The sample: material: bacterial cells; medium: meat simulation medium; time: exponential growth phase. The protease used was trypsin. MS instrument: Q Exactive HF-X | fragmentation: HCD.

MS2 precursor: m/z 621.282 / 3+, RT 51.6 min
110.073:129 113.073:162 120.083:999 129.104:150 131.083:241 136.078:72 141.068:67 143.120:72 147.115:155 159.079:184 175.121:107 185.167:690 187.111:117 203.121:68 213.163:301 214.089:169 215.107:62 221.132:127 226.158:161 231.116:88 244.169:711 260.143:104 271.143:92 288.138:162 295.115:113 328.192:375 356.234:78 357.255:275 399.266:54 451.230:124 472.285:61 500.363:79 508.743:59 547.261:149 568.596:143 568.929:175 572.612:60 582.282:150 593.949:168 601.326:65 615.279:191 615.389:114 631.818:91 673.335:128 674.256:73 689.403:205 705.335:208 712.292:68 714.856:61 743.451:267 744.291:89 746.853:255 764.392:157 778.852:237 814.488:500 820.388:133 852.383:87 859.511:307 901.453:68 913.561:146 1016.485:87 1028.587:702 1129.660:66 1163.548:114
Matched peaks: y1 (147.115), y2 (244.169), y3 (357.255), y4 (472.285), y5 (601.326), y6 (764.392), y7 (901.453), y7++ (451.230), y8 (1016.485), y8++ (508.743), y9 (1163.548), y9++ (582.282), y10++ (631.818), y11++ (705.335), y12++ (778.852), y13++ (852.383), y13+++ (568.596), b2 (159.079), y1-H2O (129.104), y2-H2O (226.158), y11-CH4SO++ (673.335), y12-CH4SO++ (746.853), y13-CH4SO++ (820.388), b2-H2O (141.068), b3-H2O (288.138), b12-H2O++ (744.291), a2 (131.083), parent-H2O+++ (615.279), internal FM[+15.9949] (295.115), Imm-H (110.073), Imm-F (120.083), Imm-Y (136.078), y13+++ isotope (568.929)
Peptide candidates: {"GTFM[+15.9949]M[+15.9949]VFDHYEDLPK": "99%"}
Mods: oxidation on M4 and oxidation on M5
Formula: C84H120N18O26S2
Explained intensity: 52%
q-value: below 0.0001
Further peaks fit a co-eluting peptide: LVDVAQDVIIR, charge 2, m/z 620.88; its peaks: y1 (175.121), b2 (213.163), b3 (328.192), y4 (500.363), y5 (615.389), y6 (743.451), y7 (814.488), y8 (913.561), y9 (1028.587)